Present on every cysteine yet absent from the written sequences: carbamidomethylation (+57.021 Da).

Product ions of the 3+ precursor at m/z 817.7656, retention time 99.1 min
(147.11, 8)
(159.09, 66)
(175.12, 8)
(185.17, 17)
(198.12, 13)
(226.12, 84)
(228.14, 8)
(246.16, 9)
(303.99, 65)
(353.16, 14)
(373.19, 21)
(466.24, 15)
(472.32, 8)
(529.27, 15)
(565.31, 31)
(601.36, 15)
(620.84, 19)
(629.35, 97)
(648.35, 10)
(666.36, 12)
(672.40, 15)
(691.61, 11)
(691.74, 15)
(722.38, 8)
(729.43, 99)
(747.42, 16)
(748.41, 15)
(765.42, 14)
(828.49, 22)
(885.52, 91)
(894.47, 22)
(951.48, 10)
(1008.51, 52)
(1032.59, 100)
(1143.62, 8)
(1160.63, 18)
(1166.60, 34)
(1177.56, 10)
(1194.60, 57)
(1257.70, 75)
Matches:
1. TNHLVTVEGGWPQFGVGAEILAR, probability 0.99
Chemical formula: C111H171N31O32
Calculated monoisotopic mass: 2450.2706 Da
Mass error: +1.8 ppm
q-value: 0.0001
Protein: Pyruvate dehydrogenase E1 component subunit beta (pdhb, Q7T368)
Location: 286-308
Protein's organism: Danio rerio
Observed mass: 2450.275 Da
Fragment matches: 1032.59 y10 | 729.43 y7 | 629.35 y12++ | 885.52 y9 | 226.12 PQ internal | 1257.70 y12 | 159.09 imm(W) | 1194.60 b11 | 1008.51 b10 | 1166.60 y22-H2O++ | 565.31 b5 | 894.47 b8 | 828.49 y8 | 373.19 PQF internal | 620.84 y12-NH3++ | 1160.63 y11 | 747.42 b7-H2O | 529.27 PQFGV internal | 466.24 b4 | 672.40 y6 | 601.36 y5 | 353.16 b3 | 765.42 b7 | 198.12 PQ-CO internal | 666.36 b6 | 1177.56 b11-NH3 | 951.48 b9 | 648.35 b6-H2O | 246.16 y2 | 175.12 y1 | 1143.62 y11-NH3 | 472.32 y4 | 228.14 VGA internal

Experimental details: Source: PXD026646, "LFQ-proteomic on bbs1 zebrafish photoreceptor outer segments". The biological material was derived from Danio rerio. Recorded for this sample: material: photoreceptor outer segments (retina); genotype: bbs1 knockout; time: adult, 5 months; extract: sucrose gradient enriched outer segments. Enzyme: trypsin. Run on Q Exactive HF, fragmented with HCD.